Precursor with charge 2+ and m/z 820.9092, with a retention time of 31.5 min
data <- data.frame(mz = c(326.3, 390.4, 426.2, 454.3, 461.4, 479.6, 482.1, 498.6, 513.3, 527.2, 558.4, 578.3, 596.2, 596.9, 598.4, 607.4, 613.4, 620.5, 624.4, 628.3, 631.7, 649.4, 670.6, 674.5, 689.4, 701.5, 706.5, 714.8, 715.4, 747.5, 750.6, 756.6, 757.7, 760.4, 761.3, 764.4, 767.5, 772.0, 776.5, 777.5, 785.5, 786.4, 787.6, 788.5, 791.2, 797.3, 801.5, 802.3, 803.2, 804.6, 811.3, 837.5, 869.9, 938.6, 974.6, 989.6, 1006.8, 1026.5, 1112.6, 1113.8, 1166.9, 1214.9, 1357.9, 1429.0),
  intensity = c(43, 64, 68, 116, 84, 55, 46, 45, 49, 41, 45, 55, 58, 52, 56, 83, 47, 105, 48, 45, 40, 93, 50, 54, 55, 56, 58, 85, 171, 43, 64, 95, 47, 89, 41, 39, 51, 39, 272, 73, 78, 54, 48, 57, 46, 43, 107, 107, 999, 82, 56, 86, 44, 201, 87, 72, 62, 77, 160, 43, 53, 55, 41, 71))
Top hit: IVAGSTSSTSTSTGQTR - very strong
Modified residues: none
Elemental formula: C64H113N21O29
Calculated mass: 1639.8013 Da
Mass error: +1.5 ppm
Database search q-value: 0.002
Source protein: Peptidase, S1A (Chymotrypsin) subfamily (MXAN_1650, Q1DBS1)
Protein positions: 92-108
Organism: Myxococcus xanthus
Marked peaks: 461.4 y4; 513.3 y10^2; 598.4 b7-H2O; 607.4 y12^2; 649.4 y6; 714.8 y15^2; 750.6 y7; 776.5 a9; 804.6 b9; 837.5 y8; 938.6 y9; 974.6 b11-H2O; 1112.6 y11; 1113.8 y11+i; 1357.9 y14

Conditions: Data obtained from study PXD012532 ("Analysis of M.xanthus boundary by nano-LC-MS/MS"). The material is from Myxococcus xanthus DK 1622. Sample conditions: strain: DK1622; material: colony cells from interaction zone; medium: CTT agar (1.5%); pairing: wild type with wild type (non-boundary); genotype: wild type. Digestion of the proteins employed trypsin. Precursors were fragmented using CID; instrument: LTQ Orbitrap Velos. Fragment masses are of low resolution, good to about 0.5 m/z.